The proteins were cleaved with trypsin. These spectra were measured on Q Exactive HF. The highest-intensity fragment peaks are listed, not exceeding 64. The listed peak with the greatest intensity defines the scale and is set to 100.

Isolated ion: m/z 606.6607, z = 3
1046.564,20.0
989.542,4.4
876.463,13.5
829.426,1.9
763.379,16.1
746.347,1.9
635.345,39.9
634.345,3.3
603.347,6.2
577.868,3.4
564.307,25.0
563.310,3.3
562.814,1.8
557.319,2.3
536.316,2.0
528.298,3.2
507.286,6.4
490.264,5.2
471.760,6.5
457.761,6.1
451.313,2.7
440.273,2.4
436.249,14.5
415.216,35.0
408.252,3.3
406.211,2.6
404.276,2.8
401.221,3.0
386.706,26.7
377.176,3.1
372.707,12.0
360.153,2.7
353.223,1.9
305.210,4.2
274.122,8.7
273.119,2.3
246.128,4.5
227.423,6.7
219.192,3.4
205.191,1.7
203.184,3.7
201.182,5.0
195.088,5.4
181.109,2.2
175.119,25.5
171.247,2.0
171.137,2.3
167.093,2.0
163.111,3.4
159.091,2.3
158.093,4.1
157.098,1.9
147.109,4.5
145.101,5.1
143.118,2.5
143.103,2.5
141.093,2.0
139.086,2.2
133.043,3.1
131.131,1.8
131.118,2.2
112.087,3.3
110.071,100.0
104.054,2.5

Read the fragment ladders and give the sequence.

Charge 3+ and m/z 606.6607 put the neutral mass of the precursor at 1816.960 Da.

Series: y; read from: C-terminus; start: water plus a proton (19.018):
y1 175.119: +156.101 = R
y3 377.176: +202.057 = a gap (could be D + S, in either order)
y4 490.264: +113.088 = L/I
y5 603.347: +113.083 = L/I
y6 763.379: +160.032 = C(+57.02)
y7 876.463: +113.084 = L/I
y8 989.542: +113.079 = L/I
y9 1046.564: +57.022 = G
MH+ exceeds the last y ion by 771.40, corresponding to an open gap

Beginning at a proton (1.007), read the b ions from the N-terminus:
b1 436.249: +435.242 = M with the terminal +304.21
b2 507.286: +71.037 = A
b3 564.307: +57.021 = G
b4 635.345: +71.038 = A
b6 829.426: +194.081 = a gap (could be G + H, in either order)

Between the cleavages of b 635.345 and y 1046.564, by the precursor mass: 137.07 = H

What the steps support is [iTRAQ8plex]-MAGAHGLLC[Carbamidomethyl]LL{202.057}R; they leave the rest open. L = Leu or Ile.

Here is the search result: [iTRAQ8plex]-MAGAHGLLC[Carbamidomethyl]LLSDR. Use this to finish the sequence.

202.057: SD, 202.059 by calculation
Its calculated mass is 1816.959 Da, and the precursor gives 1816.960.

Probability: 99%
Annotation: Imm-H (110.071) | b4 (635.345) | b6^2+ (415.216) | b5^2+ (386.706) | y1 (175.119) | b3 (564.307) | y9 (1046.564) | y6 (763.379) | b1 (436.249) | y7 (876.463) | internal LC[Carbamidomethyl] (274.122) | b7^2+ (471.760) | b2 (507.286) | y5 (603.347) | internal HG (195.088) | y4 (490.264) | internal LC[Carbamidomethyl]-28 (246.128) | y8 (989.542) | intact tag (305.210) | y1-17 (158.093) | Imm-R-17 (112.087) | a1 (408.252) | b8^2+ (528.298) | y3 (377.176) | Imm-C(cam) (133.043) | y3-17 (360.153) | b6-18^2+ (406.211) | Imm-M (104.054) | y2-17 (273.119) | a3 (536.316) | internal HG-28 (167.093) | y6-17 (746.347) | b6 (829.426)